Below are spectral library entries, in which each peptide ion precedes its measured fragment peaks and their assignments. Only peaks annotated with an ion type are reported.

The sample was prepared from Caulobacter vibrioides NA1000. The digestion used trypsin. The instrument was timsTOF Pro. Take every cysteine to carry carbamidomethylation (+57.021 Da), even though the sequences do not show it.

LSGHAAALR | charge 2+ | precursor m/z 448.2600
214.12 0.039 (internal-AAA)
264.11 0.061 (internal-SGH-H2O)
266.13 0.036 (internal-GHA)
282.12 0.045 (internal-SGH)
337.16 0.048 (internal-GHAA)
342.22 0.076 (y3-NH3+)
359.24 0.136 (y3+)
430.28 0.468 (y4+)
438.25 0.062 (a5+)
466.24 0.044 (b5+)
501.32 1.000 (y5+)
537.28 0.069 (b6+)
608.31 0.048 (b7+)
638.37 0.368 (y6+)
695.39 0.553 (y7+)
764.42 0.172 (y8-H2O+)
782.43 0.594 (y8+)
895.51 0.365 (precursor+)
Match probability: 0.99